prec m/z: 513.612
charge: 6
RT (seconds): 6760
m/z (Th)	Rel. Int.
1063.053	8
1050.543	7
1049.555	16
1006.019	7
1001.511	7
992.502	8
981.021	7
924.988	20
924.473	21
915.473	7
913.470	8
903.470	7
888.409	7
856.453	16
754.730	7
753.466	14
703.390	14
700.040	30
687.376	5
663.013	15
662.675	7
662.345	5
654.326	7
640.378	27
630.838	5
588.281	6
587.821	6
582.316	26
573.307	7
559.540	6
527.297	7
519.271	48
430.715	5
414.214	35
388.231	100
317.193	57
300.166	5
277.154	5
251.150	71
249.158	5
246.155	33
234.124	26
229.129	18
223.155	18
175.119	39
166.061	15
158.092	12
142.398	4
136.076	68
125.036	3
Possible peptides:
- LHYLLLHTDGPLASSWRHYIAIMAAAR - secure
Elemental formula: C142H218N40O35S | Monoisotopic mass: 3075.6229 Da | Matched intensity: 74% | Bond coverage: 16 of 26 | From protein: Sestrin-2 (SESN2, P58004) | Position in protein: 96-122 | Organism: Homo sapiens | Observed mass: 3075.628 Da | Stretches of unproven order: L1-H2, H7-G10, A13-R17, Y19-I20, A21-I22
Ion assignments:
  136.076 imm(Y)
  158.092 y1-NH3
  175.119 y1
  223.155 a2
  229.129 y2-NH3
  246.155 y2
  249.158 int(YL-CO)
  251.150 b2
  277.154 int(YL)
  300.166 y3-NH3
  317.193 y3
  388.231 y4
  414.214 b3
  519.271 y5
  527.297 b4
  573.307 b10-H2O^2
  582.316 b10^2
  630.838 b11^2
  640.378 b5
  687.376 b12^2
  700.040 b18^3
  703.390 y7
  753.466 b6
  981.021 b17^2
  1049.555 b18^2

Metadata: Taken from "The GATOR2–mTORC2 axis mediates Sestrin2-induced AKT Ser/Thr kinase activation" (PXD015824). The biological source of the sample is Homo sapiens. Conditions of this sample: strain: HepG2; material: cell lysate; extract: anti-Flag pull-down; time: 24 h after adenovirus. Protease used: trypsin. The peptide ions were fragmented by HCD; the mass spectrometer was Orbitrap Fusion.